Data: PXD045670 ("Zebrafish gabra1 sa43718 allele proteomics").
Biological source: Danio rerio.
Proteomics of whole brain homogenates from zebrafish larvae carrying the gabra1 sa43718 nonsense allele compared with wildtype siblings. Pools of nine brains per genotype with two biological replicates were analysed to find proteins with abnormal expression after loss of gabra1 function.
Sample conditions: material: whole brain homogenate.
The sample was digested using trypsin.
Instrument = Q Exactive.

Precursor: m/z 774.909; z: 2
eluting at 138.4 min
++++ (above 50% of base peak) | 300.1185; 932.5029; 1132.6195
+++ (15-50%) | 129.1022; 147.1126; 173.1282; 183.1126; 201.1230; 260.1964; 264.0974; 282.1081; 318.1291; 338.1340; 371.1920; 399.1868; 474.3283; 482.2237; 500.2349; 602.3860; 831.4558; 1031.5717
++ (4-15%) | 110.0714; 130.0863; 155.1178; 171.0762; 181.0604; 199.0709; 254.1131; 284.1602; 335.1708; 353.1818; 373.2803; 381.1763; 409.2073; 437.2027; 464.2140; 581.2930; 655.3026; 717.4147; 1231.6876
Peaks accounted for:
147.11 → y1 +K
260.20 → y2 +L
373.28 → y3 +I
474.33 → y4 +T
602.39 → y6 +GA
717.41 → y7 +D
831.46 → y8 +N
932.50 → y9 +T
1031.57 → y10 +V
1132.62 → y11 +T
1231.69 → y12 +V
318.13 → b3 +EST
129.10 → y1-H2O
130.09 → y1-NH3
199.07 → b2-H2O
300.12 → b3-H2O
399.19 → b4-H2O
500.23 → b5-H2O
173.13 → internal-TV-CO
183.11 → internal-TV-H2O
201.12 → internal-TV
Best match: ESTVTVTNDGATILK
P(correct): 0.99
Molecular formula: C65H113N17O26; Cleavages seen: 11 of 14; Source protein: T-complex protein 1 subunit beta (cct2, Q6PBW6); Observed mass: 1547.803 Da